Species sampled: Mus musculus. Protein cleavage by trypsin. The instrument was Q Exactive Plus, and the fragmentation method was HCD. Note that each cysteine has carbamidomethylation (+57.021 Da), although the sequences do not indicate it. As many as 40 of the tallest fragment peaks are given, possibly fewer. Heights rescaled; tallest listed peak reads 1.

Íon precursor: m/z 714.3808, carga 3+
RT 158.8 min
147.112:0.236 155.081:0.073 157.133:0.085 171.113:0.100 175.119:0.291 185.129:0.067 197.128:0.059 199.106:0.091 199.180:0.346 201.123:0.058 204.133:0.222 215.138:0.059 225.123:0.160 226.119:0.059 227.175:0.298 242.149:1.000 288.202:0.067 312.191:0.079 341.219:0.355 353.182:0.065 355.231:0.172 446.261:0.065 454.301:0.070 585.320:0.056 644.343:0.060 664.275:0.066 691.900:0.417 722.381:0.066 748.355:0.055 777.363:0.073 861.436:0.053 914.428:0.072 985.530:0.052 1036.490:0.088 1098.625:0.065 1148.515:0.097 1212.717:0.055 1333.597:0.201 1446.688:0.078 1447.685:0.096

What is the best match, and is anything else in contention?
IQVLQLLGQSFHLSEEDGK
ID confidence: near certain
Close rivals: none

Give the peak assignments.
y1 147.112 | int. LG 171.113 | int. LL-CO 199.180 | int. LS 201.123 | y2 204.133 | b2-NH3 225.123 | int. LL 227.175 | b2 242.149 | b3 341.219 | int. LQL 355.231 | b4 454.301 | y6 664.275 | y7 777.363 | y8 914.428 | y10 1148.515 | y12 1333.597 | y13 1446.688 | y13 13C 1447.685

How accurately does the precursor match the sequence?
With a calculated m/z of 714.3794, the error comes to +1.9 ppm.